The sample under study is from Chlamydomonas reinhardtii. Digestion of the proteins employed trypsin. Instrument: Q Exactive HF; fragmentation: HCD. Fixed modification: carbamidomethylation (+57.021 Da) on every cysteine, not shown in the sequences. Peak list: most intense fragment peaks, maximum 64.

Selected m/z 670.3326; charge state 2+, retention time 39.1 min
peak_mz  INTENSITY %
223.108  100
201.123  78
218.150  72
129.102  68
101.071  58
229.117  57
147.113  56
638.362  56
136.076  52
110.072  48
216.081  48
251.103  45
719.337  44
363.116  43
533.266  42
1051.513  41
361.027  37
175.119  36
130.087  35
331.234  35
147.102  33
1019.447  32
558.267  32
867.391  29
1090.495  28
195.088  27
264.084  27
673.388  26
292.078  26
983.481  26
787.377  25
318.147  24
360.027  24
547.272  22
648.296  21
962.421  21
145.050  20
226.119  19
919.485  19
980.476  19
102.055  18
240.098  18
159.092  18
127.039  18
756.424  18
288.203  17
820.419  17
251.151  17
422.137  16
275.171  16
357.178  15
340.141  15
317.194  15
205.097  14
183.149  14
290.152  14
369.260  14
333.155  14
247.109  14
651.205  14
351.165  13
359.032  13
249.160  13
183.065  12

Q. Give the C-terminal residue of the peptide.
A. Lysine, K.

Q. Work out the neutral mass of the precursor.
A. The expression (m/z − 1.00728) × 2 evaluates to 1338.651 Da.

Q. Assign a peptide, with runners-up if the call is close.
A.
1) VEQYM[Oxidation]NDIIAK (99%)

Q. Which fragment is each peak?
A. imm Q (101.071), imm E (102.055), y1-18 (129.102), y1-17 (130.087), imm Y (136.076), y1 (147.113), a2 (201.123), y2 (218.150), b2 (229.117), y3 (331.234), b3 (357.178), y9-18^2 (547.272), y6 (673.388), y7-64 (756.424), y7 (820.419), y8-64 (919.485), y8 (983.481)

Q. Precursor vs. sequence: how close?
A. The error is +1.3 ppm, given a calculated m/z of 670.3318.

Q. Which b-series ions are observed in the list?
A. b2 and b3.